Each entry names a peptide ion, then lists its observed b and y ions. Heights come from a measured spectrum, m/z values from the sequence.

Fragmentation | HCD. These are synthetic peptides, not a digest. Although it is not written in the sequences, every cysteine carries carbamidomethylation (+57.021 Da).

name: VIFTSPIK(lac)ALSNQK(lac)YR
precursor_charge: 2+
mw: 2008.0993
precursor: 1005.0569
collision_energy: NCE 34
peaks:
175.119 | 17 = y1
213.160 | 39 = b2
338.182 | 8 = y2
360.228 | 6 = b3
461.276 | 4 = b4
538.298 | 8 = y3
645.361 | 4 = b6
666.357 | 6 = y4
731.407 | 8 = y11(2+)
780.400 | 13 = y5
867.432 | 47 = y6
980.516 | 36 = y7
1051.553 | 61 = y8
1251.669 | 43 = y9
1364.753 | 7 = y10
1461.806 | 100 = y11
1548.838 | 33 = y12
1649.886 | 11 = y13
1796.954 | 8 = y14

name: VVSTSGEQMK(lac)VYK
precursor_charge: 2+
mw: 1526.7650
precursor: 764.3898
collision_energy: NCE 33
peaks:
147.113 | 22 = y1
199.144 | 71 = b2
286.176 | 13 = b3
310.176 | 41 = y2
409.245 | 22 = y3
499.255 | 2 = y7(2+)
609.361 | 30 = y4
740.401 | 30 = y5
788.378 | 2 = b8
868.460 | 24 = y6
997.502 | 16 = y7
1054.524 | 51 = y8
1119.535 | 4 = b10
1141.556 | 62 = y9
1242.604 | 26 = y10
1329.635 | 100 = y11
1428.704 | 6 = y12

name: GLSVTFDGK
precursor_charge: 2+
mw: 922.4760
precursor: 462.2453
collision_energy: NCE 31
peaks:
147.113 | 15 = y1
171.113 | 56 = b2
204.134 | 46 = y2
258.145 | 17 = b3
284.142 | 2 = y5(2+)
319.161 | 28 = y3
333.676 | 1 = y6(2+)
357.213 | 1 = b4
458.261 | 1 = b5
466.230 | 22 = y4
567.277 | 90 = y5
666.346 | 33 = y6
720.356 | 1 = b7
753.378 | 100 = y7

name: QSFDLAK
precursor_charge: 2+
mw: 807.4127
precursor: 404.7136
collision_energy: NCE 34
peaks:
147.113 | 100 = y1
216.098 | 3 = b2
218.150 | 90 = y2
297.168 | 5 = y5(2+)
331.234 | 43 = y3
363.166 | 2 = b3
446.261 | 67 = y4
593.329 | 30 = y5
662.314 | 2 = b6
680.361 | 13 = y6

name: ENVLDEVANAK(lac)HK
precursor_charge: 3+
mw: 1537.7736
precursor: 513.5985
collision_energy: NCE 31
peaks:
147.113 | 59 = y1
244.093 | 31 = b2
284.172 | 27 = y2
335.188 | 7 = y5(2+)
343.161 | 7 = b3
370.706 | 13 = y6(2+)
420.240 | 22 = y7(2+)
456.245 | 7 = b4
484.288 | 16 = y3
484.762 | 17 = y8(2+)
542.275 | 100 = y9(2+)
555.325 | 21 = y4
571.272 | 1 = b5
598.817 | 72 = y10(2+)
648.351 | 20 = y11(2+)
669.368 | 47 = y5
700.315 | 3 = b6
705.373 | 3 = y12(2+)
740.405 | 88 = y6
799.383 | 3 = b7
839.473 | 27 = y7
968.516 | 9 = y8
1083.543 | 15 = y9
1196.627 | 1 = y10

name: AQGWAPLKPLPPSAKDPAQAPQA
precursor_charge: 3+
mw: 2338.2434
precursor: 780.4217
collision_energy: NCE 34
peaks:
200.103 | 51 = b2
218.114 | 18 = y2
257.124 | 21 = b3
315.166 | 100 = y3
386.203 | 13 = y4
443.204 | 12 = b4
514.241 | 11 = b5
682.352 | 21 = y7
1277.648 | 17 = y13

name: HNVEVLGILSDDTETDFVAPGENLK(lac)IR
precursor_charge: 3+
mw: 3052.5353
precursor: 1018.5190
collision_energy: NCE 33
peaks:
175.119 | 67 = y1
288.203 | 25 = y2
480.220 | 11 = b4
499.785 | 36 = y8(2+)
579.289 | 10 = b5
692.373 | 19 = b6
715.446 | 11 = y5
749.394 | 15 = b7
862.478 | 34 = b8
901.510 | 14 = y7
975.562 | 16 = b9
998.563 | 100 = y8
1069.600 | 65 = y9
1168.668 | 14 = y10
1177.621 | 45 = b11
1292.648 | 58 = b12

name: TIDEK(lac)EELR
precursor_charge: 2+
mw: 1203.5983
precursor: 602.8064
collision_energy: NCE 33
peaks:
175.119 | 17 = y1
215.139 | 12 = b2
288.203 | 11 = y2
330.166 | 8 = b3
373.706 | 2 = y5(2+)
417.246 | 7 = y3
459.209 | 2 = b4
546.288 | 12 = y4
746.404 | 14 = y5
875.447 | 17 = y6
990.474 | 100 = y7
1103.558 | 2 = y8

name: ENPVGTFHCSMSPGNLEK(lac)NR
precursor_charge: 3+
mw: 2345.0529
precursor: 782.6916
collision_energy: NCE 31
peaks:
175.119 | 28 = y1
244.093 | 57 = b2
289.162 | 18 = y2
309.664 | 7 = y4(2+)
341.146 | 7 = b3
423.227 | 3 = y6(2+)
440.214 | 8 = b4
489.278 | 26 = y3
497.235 | 3 = b5
500.265 | 100 = y8(2+)
521.724 | 3 = b9(2+)
543.781 | 8 = y9(2+)
618.321 | 74 = y4
731.405 | 31 = y5
801.362 | 4 = y13(2+)
845.448 | 23 = y6
882.410 | 5 = b8
902.469 | 43 = y7
953.930 | 21 = y16(2+)
999.522 | 98 = y8
1051.991 | 2 = y18(2+)
1086.554 | 24 = y9
1217.594 | 18 = y10
1304.626 | 11 = y11

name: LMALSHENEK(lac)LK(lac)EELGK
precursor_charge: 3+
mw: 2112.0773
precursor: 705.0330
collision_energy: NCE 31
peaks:
147.113 | 56 = y1
204.134 | 100 = y2
245.132 | 89 = b2
288.155 | 4 = y5(2+)
316.169 | 44 = b3
317.218 | 46 = y3
388.213 | 6 = y6(2+)
444.755 | 1 = y7(2+)
446.261 | 35 = y4
513.240 | 13 = b9(2+)
516.285 | 3 = b5
544.814 | 1 = y8(2+)
575.304 | 52 = y5
609.335 | 1 = y9(2+)
613.298 | 10 = b10(2+)
775.420 | 67 = y6
782.387 | 14 = b7
799.407 | 31 = y12(2+)
834.419 | 11 = b13(2+)
842.923 | 40 = y13(2+)
888.504 | 48 = y7
896.429 | 15 = b8
899.465 | 24 = y14(2+)
934.984 | 87 = y15(2+)
1000.504 | 32 = y16(2+)
1025.472 | 23 = b9
1088.620 | 19 = y8
1217.662 | 2 = y9
1225.588 | 24 = b10
1331.705 | 13 = y10
1338.672 | 12 = b11
1460.748 | 14 = y11
1538.788 | 1 = b12
1797.923 | 1 = y14

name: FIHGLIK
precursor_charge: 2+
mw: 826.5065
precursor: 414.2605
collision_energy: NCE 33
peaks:
147.113 | 71 = y1
260.197 | 20 = y2
261.160 | 7 = b2
284.184 | 58 = y5(2+)
340.726 | 13 = y6(2+)
373.281 | 12 = y3
398.219 | 29 = b3
430.302 | 60 = y4
455.240 | 43 = b4
567.361 | 100 = y5
568.324 | 24 = b5
680.445 | 12 = y6

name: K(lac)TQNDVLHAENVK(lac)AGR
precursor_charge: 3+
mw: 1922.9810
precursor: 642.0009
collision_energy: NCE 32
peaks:
175.119 | 26 = y1
232.140 | 30 = y2
252.150 | 9 = y4(2+)
301.685 | 3 = y5(2+)
302.171 | 79 = b2
303.178 | 38 = y3
379.688 | 2 = b6(2+)
423.227 | 1 = y7(2+)
430.230 | 11 = b3
458.746 | 1 = y8(2+)
503.294 | 29 = y4
504.759 | 14 = b8(2+)
527.275 | 76 = y9(2+)
540.278 | 15 = b9(2+)
544.273 | 12 = b4
583.817 | 14 = y10(2+)
602.362 | 14 = y5
633.352 | 32 = y11(2+)
659.299 | 19 = b5
661.820 | 3 = b11(2+)
690.865 | 20 = y12(2+)
716.405 | 43 = y6
747.887 | 63 = y13(2+)
758.368 | 6 = b6
811.916 | 56 = y14(2+)
845.448 | 67 = y7
846.931 | 4 = b14(2+)
862.440 | 87 = y15(2+)
871.452 | 10 = b7
916.485 | 100 = y8
1053.544 | 75 = y9
1079.548 | 2 = b9
1166.628 | 23 = y10
1208.591 | 4 = b10
1265.696 | 4 = y11
1380.723 | 3 = y12
1421.702 | 1 = b12
1494.766 | 2 = y13

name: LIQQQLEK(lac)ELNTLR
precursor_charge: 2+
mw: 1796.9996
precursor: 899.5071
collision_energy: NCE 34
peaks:
175.119 | 67 = y1
227.175 | 20 = b2
288.203 | 13 = y2
355.234 | 28 = b3
389.251 | 14 = y3
483.293 | 12 = b4
503.294 | 32 = y4
594.335 | 5 = y9(2+)
611.351 | 10 = b5
616.378 | 36 = y5
724.435 | 6 = b6
745.420 | 48 = y6
945.536 | 64 = y7
1074.579 | 98 = y8
1187.663 | 100 = y9
1315.722 | 71 = y10
1409.763 | 5 = b11
1443.780 | 59 = y11
1571.839 | 17 = y12

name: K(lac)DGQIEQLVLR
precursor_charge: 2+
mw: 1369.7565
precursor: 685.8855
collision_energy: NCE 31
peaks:
175.119 | 100 = y1
288.203 | 42 = y2
316.150 | 61 = b2
372.182 | 11 = b6(2+)
373.172 | 28 = b3
387.271 | 8 = y3
500.355 | 15 = y4
501.230 | 33 = b4
614.314 | 9 = b5
628.414 | 26 = y5
743.357 | 4 = b6
757.457 | 97 = y6
870.541 | 48 = y7
871.416 | 3 = b7
984.500 | 24 = b8
998.599 | 2 = y8
1055.621 | 56 = y9
1170.648 | 55 = y10